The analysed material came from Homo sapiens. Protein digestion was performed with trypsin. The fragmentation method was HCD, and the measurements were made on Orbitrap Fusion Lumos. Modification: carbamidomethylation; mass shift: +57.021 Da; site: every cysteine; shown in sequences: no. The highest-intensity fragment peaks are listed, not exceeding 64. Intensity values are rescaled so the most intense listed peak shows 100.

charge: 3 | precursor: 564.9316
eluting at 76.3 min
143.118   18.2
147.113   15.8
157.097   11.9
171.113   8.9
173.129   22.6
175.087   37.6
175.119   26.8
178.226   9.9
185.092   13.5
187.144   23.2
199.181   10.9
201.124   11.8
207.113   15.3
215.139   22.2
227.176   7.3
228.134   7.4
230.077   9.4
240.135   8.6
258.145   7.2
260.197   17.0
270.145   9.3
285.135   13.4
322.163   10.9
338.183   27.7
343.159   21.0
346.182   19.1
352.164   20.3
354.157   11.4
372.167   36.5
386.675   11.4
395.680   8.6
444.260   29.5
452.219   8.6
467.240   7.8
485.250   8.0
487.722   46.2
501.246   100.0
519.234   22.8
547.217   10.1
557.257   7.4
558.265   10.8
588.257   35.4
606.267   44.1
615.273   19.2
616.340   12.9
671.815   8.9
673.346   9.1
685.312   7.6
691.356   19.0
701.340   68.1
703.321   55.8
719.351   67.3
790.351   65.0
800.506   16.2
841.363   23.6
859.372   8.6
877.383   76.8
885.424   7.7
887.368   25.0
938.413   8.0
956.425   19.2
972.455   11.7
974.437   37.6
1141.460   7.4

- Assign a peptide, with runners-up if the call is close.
  #1 SFHFSLPSSW[Oxidation]YYR | 90%

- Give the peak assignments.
  int(PS-28) (157.097), int(SL-28) (173.129), y1 (175.119), int(PS) (185.092), int(SL) (201.124), a2 (207.113), int(FH) (285.135), y2 (338.183), y4^2 (352.164), b3-18 (354.157), b3 (372.167), y5-18^2 (386.675), y5^2 (395.680), b8^2 (452.219), int(HFSL) (485.250), y7^2 (487.722), y3 (501.246), b4 (519.234), b5-18 (588.257), b5 (606.267), y4-18 (685.312), a6 (691.356), b6-18 (701.340), y4 (703.321), b6 (719.351), y5 (790.351), y6-18 (859.372), y6 (877.383), b8-18 (885.424), y7-18 (956.425), b9-18 (972.455), y7 (974.437)